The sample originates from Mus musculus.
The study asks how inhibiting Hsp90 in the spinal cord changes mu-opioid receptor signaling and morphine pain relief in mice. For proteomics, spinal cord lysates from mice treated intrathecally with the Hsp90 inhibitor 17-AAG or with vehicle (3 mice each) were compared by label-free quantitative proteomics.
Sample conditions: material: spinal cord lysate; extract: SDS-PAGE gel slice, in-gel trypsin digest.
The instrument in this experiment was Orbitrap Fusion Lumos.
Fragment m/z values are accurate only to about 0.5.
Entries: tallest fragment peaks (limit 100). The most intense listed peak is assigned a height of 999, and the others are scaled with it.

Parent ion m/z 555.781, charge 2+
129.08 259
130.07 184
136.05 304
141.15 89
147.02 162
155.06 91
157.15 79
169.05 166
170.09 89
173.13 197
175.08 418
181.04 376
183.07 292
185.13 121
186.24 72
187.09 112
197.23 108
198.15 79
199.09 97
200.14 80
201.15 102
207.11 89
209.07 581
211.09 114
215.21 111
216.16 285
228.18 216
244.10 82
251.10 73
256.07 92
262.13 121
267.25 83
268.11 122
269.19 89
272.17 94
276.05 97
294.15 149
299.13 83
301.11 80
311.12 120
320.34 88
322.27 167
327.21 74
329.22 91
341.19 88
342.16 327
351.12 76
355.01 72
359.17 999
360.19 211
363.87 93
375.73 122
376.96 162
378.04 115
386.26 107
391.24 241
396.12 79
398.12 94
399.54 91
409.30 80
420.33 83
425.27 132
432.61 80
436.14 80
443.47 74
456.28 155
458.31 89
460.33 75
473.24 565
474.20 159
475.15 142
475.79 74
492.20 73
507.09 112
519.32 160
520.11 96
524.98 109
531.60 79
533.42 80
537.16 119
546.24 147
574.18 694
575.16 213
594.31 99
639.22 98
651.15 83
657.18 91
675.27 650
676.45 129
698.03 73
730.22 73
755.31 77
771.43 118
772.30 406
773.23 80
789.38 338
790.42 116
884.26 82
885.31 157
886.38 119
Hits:
  [Ammonia-loss]-QPLNTTNPSR (prob. 99%)
Modified residues: ammonia loss on the N-terminus; Taxon: Mus musculus; Observed mass: 1109.547 Da
Annotation:
157.15,y1-H2O
175.08,y1
181.04,a2
209.07,b2
244.10,y2-H2O
262.13,y2
294.15,a3
322.27,b3
341.19,y3-H2O
342.16,y3-NH3
359.17,y3
360.19,y3 13C
436.14,b4
473.24,y4
474.20,y4 13C
537.16,b5
574.18,y5
575.16,y5 13C
675.27,y6
676.45,y6 13C
772.30,y7-NH3
773.23,y7-NH3 13C
789.38,y7
790.42,y7 13C